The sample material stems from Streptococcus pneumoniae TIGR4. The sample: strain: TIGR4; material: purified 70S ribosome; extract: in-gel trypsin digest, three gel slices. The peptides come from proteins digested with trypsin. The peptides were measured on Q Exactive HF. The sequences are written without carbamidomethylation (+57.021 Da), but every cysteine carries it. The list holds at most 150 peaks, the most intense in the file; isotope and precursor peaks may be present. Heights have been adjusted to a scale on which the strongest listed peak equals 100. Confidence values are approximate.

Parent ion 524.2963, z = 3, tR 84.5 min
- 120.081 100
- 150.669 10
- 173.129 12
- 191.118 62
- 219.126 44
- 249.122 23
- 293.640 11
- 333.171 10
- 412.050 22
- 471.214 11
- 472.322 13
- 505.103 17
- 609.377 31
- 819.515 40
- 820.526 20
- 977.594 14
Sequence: AFVFEGTPIHLIAR
Est. probability: 90%
Precursor error: +0.2 ppm
Cleavages seen: 4 of 13
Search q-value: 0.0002
Source protein: GTPase Der (der, P64062)
Residues: 420-433
Species: Streptococcus pneumoniae
Neutral mass: 1569.867 Da
Residues whose order the peaks leave open: A1-E5, G6-T7, P8-I9, L11-R14
Marked peaks:
ion	m/z
imm F	120.081
a2	191.118
y7	819.515
y5	609.377
y7 isotope	820.526
y9	977.594
y4	472.322